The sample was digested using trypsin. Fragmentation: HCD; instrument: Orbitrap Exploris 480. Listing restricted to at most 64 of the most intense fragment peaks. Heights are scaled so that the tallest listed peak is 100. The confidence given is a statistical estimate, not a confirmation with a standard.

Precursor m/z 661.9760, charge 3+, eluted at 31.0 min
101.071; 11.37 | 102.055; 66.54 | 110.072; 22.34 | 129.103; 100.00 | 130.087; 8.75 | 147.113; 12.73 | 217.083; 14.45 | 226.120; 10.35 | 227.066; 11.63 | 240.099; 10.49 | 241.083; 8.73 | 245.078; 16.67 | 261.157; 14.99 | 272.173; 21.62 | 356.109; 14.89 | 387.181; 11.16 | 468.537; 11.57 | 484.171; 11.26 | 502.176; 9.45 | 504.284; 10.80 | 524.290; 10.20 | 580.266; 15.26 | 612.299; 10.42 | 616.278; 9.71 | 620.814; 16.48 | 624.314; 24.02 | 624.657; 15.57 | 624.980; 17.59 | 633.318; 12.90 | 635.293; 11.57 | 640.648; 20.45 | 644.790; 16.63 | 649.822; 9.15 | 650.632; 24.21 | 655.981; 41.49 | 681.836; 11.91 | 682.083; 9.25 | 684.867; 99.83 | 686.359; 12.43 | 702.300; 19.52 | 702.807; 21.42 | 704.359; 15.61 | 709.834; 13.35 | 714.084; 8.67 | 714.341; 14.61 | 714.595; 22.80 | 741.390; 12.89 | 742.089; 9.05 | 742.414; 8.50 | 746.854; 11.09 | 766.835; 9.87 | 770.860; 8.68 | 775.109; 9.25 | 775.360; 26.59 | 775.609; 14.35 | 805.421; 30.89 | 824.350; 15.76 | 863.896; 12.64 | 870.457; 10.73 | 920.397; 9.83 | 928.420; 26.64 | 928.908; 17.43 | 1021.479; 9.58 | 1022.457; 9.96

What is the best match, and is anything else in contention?
KEETKEM(ox)ASETAEATANK [99%]

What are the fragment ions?
147.113 -> y1 +K | 261.157 -> y2 +N | 504.284 -> y5 +ATA | 633.318 -> y6 +E | 704.359 -> y7 +A | 1021.479 -> y10 +SET | 863.896 -> y16^2 | 928.420 -> y17^2 +E | 129.103 -> y1-H2O | 130.087 -> y1-NH3 | 640.648 -> prec-CH4SO^3 | 655.981 -> prec-H2O^3 | 102.055 -> imm(E)

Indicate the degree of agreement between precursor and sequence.
From the calculated m/z, 661.9774, an error of -2.1 ppm follows.

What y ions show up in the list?
y1, y2, y5, y6, y7, y10, y16 and y17.

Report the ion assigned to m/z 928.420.
The m/z 928.420 peak is y17^2, meaning the last 17 residues (EETKEMASETAEATANK), charge 2+.

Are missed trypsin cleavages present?
Missed cleavages: 2; C-terminal to K1 and K5.